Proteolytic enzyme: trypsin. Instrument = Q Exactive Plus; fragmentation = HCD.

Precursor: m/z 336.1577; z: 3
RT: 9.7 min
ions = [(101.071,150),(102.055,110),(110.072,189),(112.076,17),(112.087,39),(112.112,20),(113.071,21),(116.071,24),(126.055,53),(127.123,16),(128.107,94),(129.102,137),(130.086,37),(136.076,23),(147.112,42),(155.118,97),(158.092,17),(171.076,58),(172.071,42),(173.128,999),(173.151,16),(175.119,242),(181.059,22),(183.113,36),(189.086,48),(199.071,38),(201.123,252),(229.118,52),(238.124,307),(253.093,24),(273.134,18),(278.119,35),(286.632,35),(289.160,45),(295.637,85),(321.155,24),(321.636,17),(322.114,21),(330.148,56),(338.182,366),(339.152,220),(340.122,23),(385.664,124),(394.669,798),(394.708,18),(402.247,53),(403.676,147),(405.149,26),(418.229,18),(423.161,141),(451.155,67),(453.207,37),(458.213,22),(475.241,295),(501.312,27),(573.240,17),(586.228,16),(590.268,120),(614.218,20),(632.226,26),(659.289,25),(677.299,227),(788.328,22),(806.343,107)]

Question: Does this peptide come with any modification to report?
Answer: Nope.

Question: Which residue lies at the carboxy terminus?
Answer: Arginine (R).

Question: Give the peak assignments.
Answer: 175.119 = y1 +R, 338.182 = y2 +Y, 475.241 = y3 +H, 238.124 = y3²⁺, 590.268 = y4 +D, 295.637 = y4²⁺, 677.299 = y5 +S, 339.152 = y5²⁺, 806.343 = y6 +E, 403.676 = y6²⁺, 453.207 = y7²⁺ +V, 201.123 = b2 +TV, 158.092 = y1-NH3, 321.155 = y2-NH3, 458.213 = y3-NH3, 573.240 = y4-NH3, 286.632 = y4-H2O²⁺, 659.289 = y5-H2O, 788.328 = y6-H2O, 394.669 = y6-H2O²⁺, 183.113 = b2-H2O, 173.128 = a2, 229.118 = int(VE), 253.093 = int(DH), 102.055 = immonium E, 110.072 = immonium H, 112.087 = immonium R-NH3, 136.076 = immonium Y

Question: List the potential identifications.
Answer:
1. TVESDHYR (confidence 99%)

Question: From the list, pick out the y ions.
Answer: y1, y2, y3, y4, y5, y6 and y7.

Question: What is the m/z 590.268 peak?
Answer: Ion: y4. m/z: 590.268. Corresponds to the last 4 residues (DHYR), charge 1+.